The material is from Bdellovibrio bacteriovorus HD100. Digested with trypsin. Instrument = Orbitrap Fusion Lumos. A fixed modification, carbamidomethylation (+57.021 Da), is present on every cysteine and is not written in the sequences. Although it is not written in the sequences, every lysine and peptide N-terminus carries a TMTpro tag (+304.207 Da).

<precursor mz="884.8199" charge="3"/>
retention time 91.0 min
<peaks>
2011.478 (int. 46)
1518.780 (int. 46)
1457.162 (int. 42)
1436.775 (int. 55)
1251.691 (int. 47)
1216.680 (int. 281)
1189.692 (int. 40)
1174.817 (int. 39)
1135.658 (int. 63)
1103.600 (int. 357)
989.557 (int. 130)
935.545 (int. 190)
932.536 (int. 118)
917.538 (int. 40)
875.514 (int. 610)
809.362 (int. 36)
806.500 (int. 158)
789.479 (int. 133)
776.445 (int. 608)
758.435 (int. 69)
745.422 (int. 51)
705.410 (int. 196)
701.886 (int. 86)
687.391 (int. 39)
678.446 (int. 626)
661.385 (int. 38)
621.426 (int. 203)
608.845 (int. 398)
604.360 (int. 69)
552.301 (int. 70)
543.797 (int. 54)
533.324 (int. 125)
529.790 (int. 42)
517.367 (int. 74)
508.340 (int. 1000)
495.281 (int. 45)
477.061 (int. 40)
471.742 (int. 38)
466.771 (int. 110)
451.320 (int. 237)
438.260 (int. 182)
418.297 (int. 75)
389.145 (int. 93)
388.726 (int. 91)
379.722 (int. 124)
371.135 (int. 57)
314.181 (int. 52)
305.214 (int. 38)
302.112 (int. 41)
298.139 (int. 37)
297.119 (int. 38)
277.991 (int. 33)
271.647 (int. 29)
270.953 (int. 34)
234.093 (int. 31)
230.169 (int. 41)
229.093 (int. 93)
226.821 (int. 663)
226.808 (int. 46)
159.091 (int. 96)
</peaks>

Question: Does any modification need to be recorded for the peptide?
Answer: No modifications to list.

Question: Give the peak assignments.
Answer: 508.34 is y2, 678.45 is y4, 875.51 is b6, 776.45 is b5, 1103.60 is b9, 1216.68 is b10, 451.32 is y1, 621.43 is y3, 705.41 is b4, 935.55 is y6, 806.50 is y5, 789.48 is y5-NH3, 989.56 is b8, 533.32 is b2, 932.54 is b7, 159.09 is imm. W, 229.09 is internal GGN, 389.15 is internal WDS, 418.30 is b1, 758.44 is b5-H2O, 604.36 is b3, 1135.66 is y8, 371.14 is internal WDS-H2O, 1436.78 is y10, 302.11 is internal WD, 917.54 is y6-H2O, 305.21 is whole tag

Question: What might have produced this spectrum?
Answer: LDATAVGGNIWDSLEQGLGK
Probability: 99%
Runners-up: none

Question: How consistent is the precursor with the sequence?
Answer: The m/z should be 884.8211 in theory, so the error is -1.4 ppm.

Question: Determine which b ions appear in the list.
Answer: b1, b2, b3, b4, b5, b6, b7, b8, b9 and b10.

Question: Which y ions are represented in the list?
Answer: y1, y2, y3, y4, y5, y6, y8 and y10.

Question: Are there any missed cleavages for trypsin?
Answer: No missed sites.